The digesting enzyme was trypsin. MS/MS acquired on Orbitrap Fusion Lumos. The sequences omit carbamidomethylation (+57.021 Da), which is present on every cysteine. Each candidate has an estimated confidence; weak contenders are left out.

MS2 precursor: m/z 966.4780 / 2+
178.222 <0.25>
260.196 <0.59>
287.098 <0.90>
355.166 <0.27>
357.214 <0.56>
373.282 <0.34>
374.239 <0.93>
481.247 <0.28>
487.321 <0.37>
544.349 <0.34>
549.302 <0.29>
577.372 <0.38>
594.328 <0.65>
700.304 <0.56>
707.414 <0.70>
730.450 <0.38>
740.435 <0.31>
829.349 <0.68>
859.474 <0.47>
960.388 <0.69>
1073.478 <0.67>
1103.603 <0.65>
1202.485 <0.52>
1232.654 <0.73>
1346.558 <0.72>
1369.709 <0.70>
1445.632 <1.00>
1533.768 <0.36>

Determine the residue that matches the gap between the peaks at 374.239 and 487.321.
The spacing of 113.082 matches leucine or isoleucine (L/I), whose residue mass is 113.084.

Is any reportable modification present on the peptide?
None to report.

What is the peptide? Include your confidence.
GNDLYHEMIESGVINLK [99%]

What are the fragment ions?
mz,ion
260.196,y2
287.098,b3
357.214,y3-NH3
374.239,y3
487.321,y4
700.304,b6
730.450,y7
829.349,b7
859.474,y8
960.388,b8
1073.478,b9
1103.603,y10
1232.654,y11
1346.558,b12
1369.709,y12
1445.632,b13

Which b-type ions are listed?
b3, b6, b7, b8, b9, b12 and b13.

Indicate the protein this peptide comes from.
ATP synthase F(1) complex subunit beta, mitochondrial (ATP5F1B, P06576), residues 243 to 259.